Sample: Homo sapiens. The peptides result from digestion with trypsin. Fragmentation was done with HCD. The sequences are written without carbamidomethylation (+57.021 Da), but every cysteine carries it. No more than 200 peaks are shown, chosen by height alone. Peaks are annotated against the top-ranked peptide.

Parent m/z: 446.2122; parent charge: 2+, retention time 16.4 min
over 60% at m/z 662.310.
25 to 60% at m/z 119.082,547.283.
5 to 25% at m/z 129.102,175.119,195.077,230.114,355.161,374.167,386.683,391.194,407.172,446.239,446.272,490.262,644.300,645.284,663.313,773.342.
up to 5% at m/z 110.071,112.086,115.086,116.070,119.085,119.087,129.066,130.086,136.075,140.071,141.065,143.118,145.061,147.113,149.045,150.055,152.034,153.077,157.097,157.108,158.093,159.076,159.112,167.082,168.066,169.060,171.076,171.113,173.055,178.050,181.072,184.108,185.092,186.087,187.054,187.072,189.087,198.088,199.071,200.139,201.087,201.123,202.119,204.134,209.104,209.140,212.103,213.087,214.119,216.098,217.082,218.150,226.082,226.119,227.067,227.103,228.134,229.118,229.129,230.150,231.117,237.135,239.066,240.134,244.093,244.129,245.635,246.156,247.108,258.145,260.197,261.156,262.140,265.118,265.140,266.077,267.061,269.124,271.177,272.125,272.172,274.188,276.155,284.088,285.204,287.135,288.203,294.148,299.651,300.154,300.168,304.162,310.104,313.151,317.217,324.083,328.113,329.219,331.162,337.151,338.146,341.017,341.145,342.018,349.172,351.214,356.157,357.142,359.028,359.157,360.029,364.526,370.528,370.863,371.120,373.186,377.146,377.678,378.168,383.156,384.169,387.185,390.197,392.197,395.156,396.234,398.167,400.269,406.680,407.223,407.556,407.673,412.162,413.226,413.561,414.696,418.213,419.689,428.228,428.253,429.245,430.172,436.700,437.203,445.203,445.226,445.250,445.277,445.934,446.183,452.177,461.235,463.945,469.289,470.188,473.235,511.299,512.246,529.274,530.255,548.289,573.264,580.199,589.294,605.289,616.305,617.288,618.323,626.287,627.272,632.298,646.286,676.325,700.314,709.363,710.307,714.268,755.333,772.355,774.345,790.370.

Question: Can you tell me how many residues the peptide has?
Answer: Number of residues: 8.

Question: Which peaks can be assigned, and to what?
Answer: 175.119 y(1)+, 304.162 y(2)+, 391.194 y(3)+, 490.262 y(4)+, 245.635 y(4)++, 547.283 y(5)+, 662.310 y(6)+, 790.370 y(7)+, 230.114 b(2)+, 157.108 y(1)-H2O+, 158.093 y(1)-NH3+, 287.135 y(2)-NH3+, 373.186 y(3)-H2O+, 374.167 y(3)-NH3+, 473.235 y(4)-NH3+, 529.274 y(5)-H2O+, 530.255 y(5)-NH3+, 265.140 y(5)-H2O++, 644.300 y(6)-H2O+, 645.284 y(6)-NH3+, 772.355 y(7)-H2O+, 773.342 y(7)-NH3+, 386.683 y(7)-H2O++, 212.103 b(2)-H2O+, 213.087 b(2)-NH3+, 328.113 b(3)-NH3+, 202.119 a(2)+, 437.203 p-H2O++, 129.102 internal GV-CO, 145.061 internal N(+0.98)G-CO, 157.097 internal GV, 173.055 internal N(+0.98)G, 189.087 internal SE-CO, 199.071 internal SE-H2O, 216.098 internal QN(+0.98)-CO, 217.082 internal SE, 226.119 internal GVS-H2O, 244.093 internal QN(+0.98), 244.129 internal GVS, 272.125 internal N(+0.98)GV, 359.157 internal N(+0.98)GVS, 112.086 immonium R-NH3, 231.117 b(2)+ isotope, 387.185 y(7)-H2O++ isotope, 392.197 y(3)+ isotope, 548.289 y(5)+ isotope, 646.286 y(6)-NH3+ isotope, 663.313 y(6)+ isotope, 774.345 y(7)-NH3+ isotope

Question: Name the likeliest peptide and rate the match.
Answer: {"TQN(+0.98)GVSER": "very strong, 99%"}

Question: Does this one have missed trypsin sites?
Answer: There are none.

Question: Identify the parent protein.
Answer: Disabled homolog 2 (DAB2, P98082), residues 377 to 384.

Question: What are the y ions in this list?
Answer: y1, y2, y3, y4, y5, y6 and y7.